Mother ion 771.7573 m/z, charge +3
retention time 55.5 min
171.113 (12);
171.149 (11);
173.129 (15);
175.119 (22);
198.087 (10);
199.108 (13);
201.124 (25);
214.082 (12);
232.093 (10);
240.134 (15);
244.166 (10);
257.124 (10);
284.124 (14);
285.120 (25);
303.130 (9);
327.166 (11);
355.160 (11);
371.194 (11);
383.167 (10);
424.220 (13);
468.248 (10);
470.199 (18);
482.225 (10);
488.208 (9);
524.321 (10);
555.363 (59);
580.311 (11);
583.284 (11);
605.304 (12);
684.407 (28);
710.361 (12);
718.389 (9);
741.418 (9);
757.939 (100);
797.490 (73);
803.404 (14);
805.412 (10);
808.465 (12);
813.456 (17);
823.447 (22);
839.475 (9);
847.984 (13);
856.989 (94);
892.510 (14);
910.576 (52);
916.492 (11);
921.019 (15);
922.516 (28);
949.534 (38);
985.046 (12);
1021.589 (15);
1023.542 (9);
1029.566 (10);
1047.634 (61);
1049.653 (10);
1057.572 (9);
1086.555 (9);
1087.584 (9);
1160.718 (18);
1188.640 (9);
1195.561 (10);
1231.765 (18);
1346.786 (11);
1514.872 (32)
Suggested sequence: LSGSAGGAPTPADALHILEPAIVR
ID confidence: 0.99
Modifications: none
Monoisotopic mass: 2312.2488 Da
Precursor mass error: +0.5 ppm
Matched intensity: 72%
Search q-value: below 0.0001
Precursor neutral mass: 2312.250 Da
Residues whose order the peaks leave open: L1-S2, G3-S4, P11-A12, P20-V23
Ion assignments:
mz,ion
757.94,y14^2
856.99,y16^2
797.49,y7
1047.63,y9
555.36,y5
910.58,y8
949.53,y19^2
1514.87,y14
684.41,y6
201.12,b2
175.12,y1
1231.77,y11
1160.72,y10
921.02,y18^2
173.13,a2
240.13,b3-H2O
892.51,y17^2
284.12,internal-PAD
847.98,y16-H2O^2
199.11,internal-PT
985.05,y20^2
605.30,internal-PADALH
214.08,internal-SGS-H2O
808.47,y15^2
171.11,internal-PT-CO
327.17,b4-H2O
355.16,internal-PADA
1346.79,y12
583.28,b8-H2O
371.19,internal-ADAL
524.32,y9^2
232.09,internal-SGS
468.25,internal-PADAL
257.12,internal-AGGA
482.23,internal-PTPAD
303.13,internal-SGSA

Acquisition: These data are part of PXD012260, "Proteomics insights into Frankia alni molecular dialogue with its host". organism=Frankia alni ACN14a. Sample conditions: strain: ACN14a. Cleavage enzyme: trypsin. Recorded on Q Exactive.